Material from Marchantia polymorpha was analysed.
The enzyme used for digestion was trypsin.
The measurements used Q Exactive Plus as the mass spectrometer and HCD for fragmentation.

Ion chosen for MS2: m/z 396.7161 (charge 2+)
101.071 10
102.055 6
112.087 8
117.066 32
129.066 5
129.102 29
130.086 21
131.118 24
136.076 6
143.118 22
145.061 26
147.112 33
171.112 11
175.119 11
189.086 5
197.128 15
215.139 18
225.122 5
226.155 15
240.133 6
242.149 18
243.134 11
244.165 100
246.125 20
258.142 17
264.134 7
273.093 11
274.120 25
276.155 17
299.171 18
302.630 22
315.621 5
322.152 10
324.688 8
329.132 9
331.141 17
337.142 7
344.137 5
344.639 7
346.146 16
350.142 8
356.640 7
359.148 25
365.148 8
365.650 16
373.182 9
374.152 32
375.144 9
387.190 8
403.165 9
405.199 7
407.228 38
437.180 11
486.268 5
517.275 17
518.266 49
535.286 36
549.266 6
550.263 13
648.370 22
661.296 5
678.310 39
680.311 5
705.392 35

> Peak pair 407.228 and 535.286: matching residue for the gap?
The gap amounts to 128.058; the matching residue is glutamine (Q) at residue mass 128.059.

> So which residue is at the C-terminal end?
That is lysine (K).

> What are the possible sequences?
SGIQYPK
Chance of being right: 99%

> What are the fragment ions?
y(1) 147.112 | y(2) 244.165 | y(3) 407.228 | y(4) 535.286 | y(5) 648.370 | y(5) 2+ 324.688 | y(6) 705.392 | b(2) 145.061 | b(3) 258.142 | b(5) 549.266 | y(1)-H2O 129.102 | y(1)-NH3 130.086 | y(2)-H2O 226.155 | y(4)-H2O 517.275 | b(3)-H2O 240.133 | a(2) 117.066 | int(GI-CO) 143.118 | int(GI) 171.112 | int(IQ) 242.149 | int(GIQ) 299.171 | immonium Q 101.071 | immonium Y 136.076

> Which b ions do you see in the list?
b2, b3 and b5.